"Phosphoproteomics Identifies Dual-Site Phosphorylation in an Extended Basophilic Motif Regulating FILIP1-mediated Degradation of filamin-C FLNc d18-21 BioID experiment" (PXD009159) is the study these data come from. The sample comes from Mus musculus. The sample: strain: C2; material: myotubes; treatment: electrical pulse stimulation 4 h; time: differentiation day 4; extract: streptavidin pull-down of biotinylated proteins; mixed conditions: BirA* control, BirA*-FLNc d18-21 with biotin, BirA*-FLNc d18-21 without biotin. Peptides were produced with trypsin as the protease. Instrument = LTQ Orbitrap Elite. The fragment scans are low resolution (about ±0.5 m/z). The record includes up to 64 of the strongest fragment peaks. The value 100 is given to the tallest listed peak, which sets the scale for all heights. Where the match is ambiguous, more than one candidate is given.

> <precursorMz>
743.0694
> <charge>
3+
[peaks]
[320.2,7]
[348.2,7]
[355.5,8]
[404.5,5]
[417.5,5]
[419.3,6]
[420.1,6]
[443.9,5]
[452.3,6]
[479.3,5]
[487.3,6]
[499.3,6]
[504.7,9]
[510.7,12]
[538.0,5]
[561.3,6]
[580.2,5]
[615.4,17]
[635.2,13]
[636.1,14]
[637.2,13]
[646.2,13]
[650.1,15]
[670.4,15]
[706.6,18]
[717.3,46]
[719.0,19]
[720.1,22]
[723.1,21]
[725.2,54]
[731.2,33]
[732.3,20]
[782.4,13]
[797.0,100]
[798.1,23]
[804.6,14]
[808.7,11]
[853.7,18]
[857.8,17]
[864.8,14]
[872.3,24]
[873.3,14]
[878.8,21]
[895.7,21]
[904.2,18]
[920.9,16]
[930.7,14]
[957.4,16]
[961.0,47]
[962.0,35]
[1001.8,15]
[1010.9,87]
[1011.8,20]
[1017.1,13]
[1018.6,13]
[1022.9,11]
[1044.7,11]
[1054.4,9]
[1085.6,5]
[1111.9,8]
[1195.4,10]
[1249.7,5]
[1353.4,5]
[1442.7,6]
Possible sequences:
1. AK(+8)VNTIPGFDGVVK(+8)DADEAVR(+10) - 99%
Error: +0.4 ppm; Bonds covered: 12 of 20; From protein: Propionyl-CoA carboxylase alpha chain, mitochondrial (Pcca, Q91ZA3); Protein positions: 183-203; Measured neutral mass: 2226.186 Da
Annotation: y15^2 = 797.0, y19^2 = 1010.9, y18^2 = 961.0, b17^2 = 872.3, y13^2 = 720.1, y16^2 = 853.7, y17^2 = 904.2, y6 = 670.4, y12^2 = 646.2, b6 = 635.2, y9^2 = 510.7, b14 = 1442.7, y14^3 = 499.3